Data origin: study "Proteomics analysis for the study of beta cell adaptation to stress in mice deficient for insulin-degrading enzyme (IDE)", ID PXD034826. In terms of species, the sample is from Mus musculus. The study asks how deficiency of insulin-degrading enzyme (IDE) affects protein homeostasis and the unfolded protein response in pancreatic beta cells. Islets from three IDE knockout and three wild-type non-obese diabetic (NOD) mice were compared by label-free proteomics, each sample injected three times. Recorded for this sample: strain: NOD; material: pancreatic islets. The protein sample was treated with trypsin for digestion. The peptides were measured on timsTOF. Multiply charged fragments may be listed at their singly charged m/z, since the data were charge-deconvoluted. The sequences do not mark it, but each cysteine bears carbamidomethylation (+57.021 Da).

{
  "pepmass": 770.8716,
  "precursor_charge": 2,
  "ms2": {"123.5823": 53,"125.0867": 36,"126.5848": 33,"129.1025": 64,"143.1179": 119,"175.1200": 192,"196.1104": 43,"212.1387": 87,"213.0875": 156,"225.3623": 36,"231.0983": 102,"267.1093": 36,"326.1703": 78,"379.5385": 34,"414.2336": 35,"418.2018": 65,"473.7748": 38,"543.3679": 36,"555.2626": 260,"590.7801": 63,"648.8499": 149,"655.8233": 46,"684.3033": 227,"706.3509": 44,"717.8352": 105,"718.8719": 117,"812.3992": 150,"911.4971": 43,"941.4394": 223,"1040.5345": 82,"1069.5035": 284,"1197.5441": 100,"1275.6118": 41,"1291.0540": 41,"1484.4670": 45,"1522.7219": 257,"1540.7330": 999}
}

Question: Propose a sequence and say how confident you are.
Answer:
  ETIQQEKEHNER	99%

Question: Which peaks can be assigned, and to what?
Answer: 175.12 [y_1]; 213.09 [b_2-H2O]; 231.10 [b_2]; 267.11 [int(EH)]; 326.17 [b_3-H2O]; 418.20 [y_3]; 555.26 [y_4]; 590.78 [y_9-NH3^2+]; 655.82 [y_10^2+]; 684.30 [y_5]; 706.35 [y_11^2+]; 812.40 [y_6]; 941.44 [y_7]; 1069.50 [y_8]; 1197.54 [y_9]; 1540.73 [p]